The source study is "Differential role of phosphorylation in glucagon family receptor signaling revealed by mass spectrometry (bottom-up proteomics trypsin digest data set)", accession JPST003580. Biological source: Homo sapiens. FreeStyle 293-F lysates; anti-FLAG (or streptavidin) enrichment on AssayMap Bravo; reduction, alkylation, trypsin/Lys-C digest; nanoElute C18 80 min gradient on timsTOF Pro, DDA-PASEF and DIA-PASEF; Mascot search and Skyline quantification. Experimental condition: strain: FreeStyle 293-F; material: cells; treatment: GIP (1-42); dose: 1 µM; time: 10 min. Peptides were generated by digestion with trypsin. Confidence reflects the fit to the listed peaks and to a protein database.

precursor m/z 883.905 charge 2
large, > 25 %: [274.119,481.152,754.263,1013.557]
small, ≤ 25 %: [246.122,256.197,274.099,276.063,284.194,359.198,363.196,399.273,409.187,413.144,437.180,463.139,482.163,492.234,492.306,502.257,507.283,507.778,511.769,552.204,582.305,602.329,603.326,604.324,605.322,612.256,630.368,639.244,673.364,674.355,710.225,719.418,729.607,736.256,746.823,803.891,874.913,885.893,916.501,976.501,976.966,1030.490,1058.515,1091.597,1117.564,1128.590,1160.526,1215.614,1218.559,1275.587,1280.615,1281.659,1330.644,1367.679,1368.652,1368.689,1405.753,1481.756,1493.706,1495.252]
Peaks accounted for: [(363.196, "y3 +TSR"), (492.234, "y4 +E"), (605.322, "y5 +L"), (916.501, "y8 +PTL"), (1013.557, "y9 +P"), (507.283, "y9²⁺"), (1128.590, "y10 +D"), (1215.614, "y11 +S"), (1330.644, "y12 +D"), (1493.706, "y13 +Y"), (803.891, "y14²⁺ +L"), (274.119, "b2 +C[Carbamidomethyl]L"), (437.180, "b3 +Y"), (552.204, "b4 +D"), (639.244, "b5 +S"), (754.263, "b6 +D"), (1275.587, "b11"), (736.256, "b6-H2O"), (246.122, "a2"), (409.187, "a3"), (874.913, "precursor-H2O²⁺"), (481.152, "int YDSD")]
Call: C[Carbamidomethyl]LYDSDPPTLLETSR
Confidence in the match: 99%
Next best: none close
Mods: carbamidomethylation on C1; Elemental formula: C75H119N19O28S; Calculated monoisotopic mass: 1765.8193 Da; Intensity explained: 68%; Cleavages seen: 10 of 14; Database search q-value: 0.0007; Precursor neutral mass: 1765.795 Da; Cleavage: one end was not made by the enzyme